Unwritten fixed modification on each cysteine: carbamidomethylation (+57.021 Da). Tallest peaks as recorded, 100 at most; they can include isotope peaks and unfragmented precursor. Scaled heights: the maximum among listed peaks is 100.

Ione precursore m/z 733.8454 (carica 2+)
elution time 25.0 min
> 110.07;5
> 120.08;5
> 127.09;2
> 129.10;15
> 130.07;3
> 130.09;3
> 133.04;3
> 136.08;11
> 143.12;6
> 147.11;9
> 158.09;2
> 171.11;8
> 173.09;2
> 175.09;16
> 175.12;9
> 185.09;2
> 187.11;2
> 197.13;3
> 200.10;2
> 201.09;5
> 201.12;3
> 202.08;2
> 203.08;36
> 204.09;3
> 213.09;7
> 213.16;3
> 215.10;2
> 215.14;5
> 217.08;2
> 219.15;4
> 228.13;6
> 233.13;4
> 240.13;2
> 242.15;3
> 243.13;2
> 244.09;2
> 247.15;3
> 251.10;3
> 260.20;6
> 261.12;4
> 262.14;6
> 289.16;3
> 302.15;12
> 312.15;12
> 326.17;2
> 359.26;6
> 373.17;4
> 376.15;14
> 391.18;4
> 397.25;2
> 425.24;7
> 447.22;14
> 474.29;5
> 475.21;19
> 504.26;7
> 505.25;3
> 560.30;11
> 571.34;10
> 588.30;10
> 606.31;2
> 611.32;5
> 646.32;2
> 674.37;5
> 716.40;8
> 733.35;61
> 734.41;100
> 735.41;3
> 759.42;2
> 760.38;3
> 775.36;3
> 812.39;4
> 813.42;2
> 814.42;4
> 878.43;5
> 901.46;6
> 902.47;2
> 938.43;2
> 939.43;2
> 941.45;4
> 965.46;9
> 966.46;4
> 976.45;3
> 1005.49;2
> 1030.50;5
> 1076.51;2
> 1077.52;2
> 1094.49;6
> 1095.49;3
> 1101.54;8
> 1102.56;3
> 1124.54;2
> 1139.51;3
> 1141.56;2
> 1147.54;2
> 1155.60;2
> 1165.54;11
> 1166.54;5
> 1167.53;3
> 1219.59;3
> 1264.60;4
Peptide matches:
#1 MAVAESGM[Oxidation]GIIEDK - 0.99
Modified residues: oxidation on M8
Chemical formula: C60H103N15O23S2
Monoisotopic mass: 1465.6793 Da
Precursor error: -2.1 ppm
Share of listed intensity explained: 29%
Observed mass: 1465.676 Da
Residues whose order the peaks leave open: M1-A2, G7-M8, G9-I10
Assigned peaks:
- 147.11: y1
- 262.14: y2
- 391.18: y3
- 504.26: y4
- 674.37: y6
- 878.43: y8
- 965.46: y9
- 1094.49: y10
- 1165.54: y11
- 1264.60: y12
- 203.08: b2
- 302.15: b3
- 1076.51: b11
- 129.10: y1-H2O
- 130.09: y1-NH3
- 373.17: y3-H2O
- 814.42: y8-CH4SO
- 901.46: y9-CH4SO
- 1030.50: y10-CH4SO
- 1101.54: y11-CH4SO
- 1141.56: b12-CH4SO
- 175.09: a2
- 242.15: internal AVA
- 204.09: b2 iso1
- 966.46: y9 iso1
- 1077.52: b11 iso1
- 1095.49: y10 iso1
- 1166.54: y11 iso1

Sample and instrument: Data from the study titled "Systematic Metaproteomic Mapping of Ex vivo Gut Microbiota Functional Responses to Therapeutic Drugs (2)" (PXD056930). Recorded for this sample: organism: human gut metagenome; material: feces (ex vivo cultured gut microbiota). Enzymatic digestion was performed using trypsin. Recorded with HCD fragmentation (instrument: Orbitrap Exploris 480).